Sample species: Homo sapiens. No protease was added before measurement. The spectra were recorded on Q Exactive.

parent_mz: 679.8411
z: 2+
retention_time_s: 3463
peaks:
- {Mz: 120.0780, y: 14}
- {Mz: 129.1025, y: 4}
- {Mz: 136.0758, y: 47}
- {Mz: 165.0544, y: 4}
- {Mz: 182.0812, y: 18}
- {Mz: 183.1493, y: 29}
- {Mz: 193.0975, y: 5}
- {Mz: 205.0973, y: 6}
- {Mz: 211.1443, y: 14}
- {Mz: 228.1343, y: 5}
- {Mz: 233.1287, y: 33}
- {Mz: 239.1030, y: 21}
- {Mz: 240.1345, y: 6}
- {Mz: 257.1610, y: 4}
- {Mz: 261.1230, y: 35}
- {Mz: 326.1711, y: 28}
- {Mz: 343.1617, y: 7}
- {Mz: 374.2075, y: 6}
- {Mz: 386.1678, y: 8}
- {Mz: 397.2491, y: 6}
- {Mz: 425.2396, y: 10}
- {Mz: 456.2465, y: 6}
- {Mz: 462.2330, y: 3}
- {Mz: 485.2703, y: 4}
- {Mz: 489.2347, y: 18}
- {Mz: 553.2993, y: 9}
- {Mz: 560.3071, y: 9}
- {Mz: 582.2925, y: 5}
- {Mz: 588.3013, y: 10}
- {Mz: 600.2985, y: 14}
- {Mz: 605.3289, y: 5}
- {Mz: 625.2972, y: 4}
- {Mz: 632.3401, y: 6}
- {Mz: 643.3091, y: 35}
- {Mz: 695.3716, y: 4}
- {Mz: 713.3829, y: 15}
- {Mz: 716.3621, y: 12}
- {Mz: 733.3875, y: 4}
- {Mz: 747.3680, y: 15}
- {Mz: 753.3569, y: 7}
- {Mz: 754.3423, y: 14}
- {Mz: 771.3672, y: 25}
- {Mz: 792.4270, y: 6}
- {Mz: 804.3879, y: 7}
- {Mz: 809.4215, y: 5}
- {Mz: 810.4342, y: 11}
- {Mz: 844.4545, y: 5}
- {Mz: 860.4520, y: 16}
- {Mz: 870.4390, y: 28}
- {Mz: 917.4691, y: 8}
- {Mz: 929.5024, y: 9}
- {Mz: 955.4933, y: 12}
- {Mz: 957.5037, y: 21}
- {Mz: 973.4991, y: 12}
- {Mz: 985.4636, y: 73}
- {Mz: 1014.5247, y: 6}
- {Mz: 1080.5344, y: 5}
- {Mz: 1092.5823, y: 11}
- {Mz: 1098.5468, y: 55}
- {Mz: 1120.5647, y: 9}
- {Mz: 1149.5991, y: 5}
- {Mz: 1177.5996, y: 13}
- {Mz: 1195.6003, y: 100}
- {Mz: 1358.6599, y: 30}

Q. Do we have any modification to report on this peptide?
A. No, nothing to report.

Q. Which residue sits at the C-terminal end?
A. Y = tyrosine.

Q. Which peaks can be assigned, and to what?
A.
182.08: y1
239.10: y2
386.17: y3
643.31: y5
771.37: y6
870.44: y7
985.46: y8
1098.55: y9
1195.60: y10
261.12: b2
374.21: b3
489.23: b4
588.30: b5
716.36: b6
844.45: b7
973.50: b8
1120.56: b9
1177.60: b10
625.30: y5-H2O
753.36: y6-H2O
754.34: y6-NH3
1080.53: y9-H2O
955.49: b8-H2O
233.13: a2
560.31: a5
1149.60: a10
1358.66: precursor
183.15: internal PL-CO
205.10: internal FG
211.14: internal PL
228.13: internal VQ
257.16: internal QK
326.17: internal PLD
343.16: internal DVQ
425.24: internal PLDV
456.25: internal LDVQ
462.23: internal KEFG
485.27: internal VQKE
553.30: internal PLDVQ
136.08: Imm-Y

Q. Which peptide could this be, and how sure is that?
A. YPLDVQKEFGY
Probability correct: 99%
Other possibilities: none in contention

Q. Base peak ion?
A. The ion y10 accounts for m/z 1195.6003: the last 10 residues (PLDVQKEFGY), charge 1+.